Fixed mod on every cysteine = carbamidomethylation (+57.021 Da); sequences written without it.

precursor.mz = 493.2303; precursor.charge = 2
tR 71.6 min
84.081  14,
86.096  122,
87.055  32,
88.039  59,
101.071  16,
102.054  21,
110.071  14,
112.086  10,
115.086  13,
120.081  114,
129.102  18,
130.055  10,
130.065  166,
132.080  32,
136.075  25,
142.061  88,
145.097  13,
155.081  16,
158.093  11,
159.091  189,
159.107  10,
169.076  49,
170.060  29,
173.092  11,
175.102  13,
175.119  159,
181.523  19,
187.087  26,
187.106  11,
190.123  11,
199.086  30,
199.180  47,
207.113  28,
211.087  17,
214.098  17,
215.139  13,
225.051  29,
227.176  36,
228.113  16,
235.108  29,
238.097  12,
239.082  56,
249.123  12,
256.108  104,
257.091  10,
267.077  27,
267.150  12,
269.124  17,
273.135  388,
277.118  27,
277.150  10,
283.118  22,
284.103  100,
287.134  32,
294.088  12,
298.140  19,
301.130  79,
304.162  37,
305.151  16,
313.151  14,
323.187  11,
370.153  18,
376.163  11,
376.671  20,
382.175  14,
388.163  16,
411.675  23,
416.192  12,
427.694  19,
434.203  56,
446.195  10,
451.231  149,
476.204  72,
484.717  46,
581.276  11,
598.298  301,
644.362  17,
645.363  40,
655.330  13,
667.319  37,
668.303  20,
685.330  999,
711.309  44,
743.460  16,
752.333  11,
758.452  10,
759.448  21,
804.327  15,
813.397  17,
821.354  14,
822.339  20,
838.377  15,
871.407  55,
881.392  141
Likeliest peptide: NWSFFER (prob. 99%)
Molecular formula: C47H60N12O12 | Error: +0.7 ppm | Explained intensity: 62% | Backbone bonds with an ion: 6 of 6 | Protein's organism: Toxoplasma gondii | Measured neutral mass: 984.446 Da
Peak identities: a1 = 87.055, imm E = 102.054, imm R-NH3 = 112.086, imm F = 120.081, y1-NH3 = 158.093, imm W = 159.091, y1 = 175.119, internal SF-CO = 207.113, internal SF = 235.108, internal FE-CO = 249.123, a2 = 273.135, internal FE = 277.118, b2-H2O = 283.118, b2-NH3 = 284.103, y2-NH3 = 287.134, b2 = 301.130, y2 = 304.162, b3-H2O = 370.153, internal SFF = 382.175, b3 = 388.163, y6-NH3(2+) = 427.694, y3-NH3 = 434.203, y3 = 451.231, p-NH3(2+) = 484.717, y4-NH3 = 581.276, y4 = 598.298, y5-H2O = 667.319, y5-NH3 = 668.303, y5 = 685.330, y6 = 871.407

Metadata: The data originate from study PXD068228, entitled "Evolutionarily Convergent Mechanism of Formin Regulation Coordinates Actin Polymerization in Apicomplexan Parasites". The sample was prepared from Toxoplasma gondii ME49. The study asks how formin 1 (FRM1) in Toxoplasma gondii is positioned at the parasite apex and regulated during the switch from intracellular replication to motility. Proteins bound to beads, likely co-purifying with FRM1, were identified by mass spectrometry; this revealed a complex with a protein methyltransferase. Experimental condition: strain: ME49; extract: in-gel tryptic digest. Peptides were produced with trypsin as the protease. MS/MS acquired on Orbitrap Eclipse.